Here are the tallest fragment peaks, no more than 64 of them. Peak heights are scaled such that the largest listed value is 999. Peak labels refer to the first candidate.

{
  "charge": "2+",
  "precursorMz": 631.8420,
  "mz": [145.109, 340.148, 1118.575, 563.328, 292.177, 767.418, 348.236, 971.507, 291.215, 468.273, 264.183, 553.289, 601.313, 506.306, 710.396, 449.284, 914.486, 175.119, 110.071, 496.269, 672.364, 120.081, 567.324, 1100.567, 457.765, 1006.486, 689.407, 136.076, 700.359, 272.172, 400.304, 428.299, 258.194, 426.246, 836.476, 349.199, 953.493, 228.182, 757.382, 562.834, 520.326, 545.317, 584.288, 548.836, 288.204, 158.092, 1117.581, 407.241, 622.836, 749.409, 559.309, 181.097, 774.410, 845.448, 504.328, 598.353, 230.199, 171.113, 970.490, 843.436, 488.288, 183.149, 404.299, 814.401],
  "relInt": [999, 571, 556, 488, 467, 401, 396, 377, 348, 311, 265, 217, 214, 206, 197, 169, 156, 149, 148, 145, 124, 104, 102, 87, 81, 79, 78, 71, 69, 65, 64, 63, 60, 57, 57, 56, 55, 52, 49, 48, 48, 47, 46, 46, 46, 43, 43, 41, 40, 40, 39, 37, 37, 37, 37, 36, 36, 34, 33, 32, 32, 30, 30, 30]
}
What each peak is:
y1	291.215
y2	348.236
y3	449.284
y4	506.306
y5	563.328
y6	710.396
y7	767.418
y8	914.486
y9	971.507
b1	292.177
b2	349.199
b3	496.269
b4	553.289
b5	700.359
b6	757.382
b7	814.401
y5-H2O	545.317
y7-H2O	749.409
y9-H2O	953.493
a1	264.183
a3	468.273
a5	672.364
p-H2O(2+)	622.836
imm. F	120.081
intact tag	145.109
Proposed sequence: (itraq4)-FGFGFGGTGK(itraq4) (99%)
Modifications: an iTRAQ 4-plex tag on the N-terminus and an iTRAQ 4-plex tag on K10 | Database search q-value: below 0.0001 | From protein: ATP-dependent RNA helicase DDX1 (Ddx1, Q91VR5) | Protein positions: 163-172 | Measured neutral mass: 1261.669 Da

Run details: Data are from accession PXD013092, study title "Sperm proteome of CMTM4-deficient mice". Sample species: Mus musculus. The peptides result from digestion with trypsin. The instrument used was Q Exactive.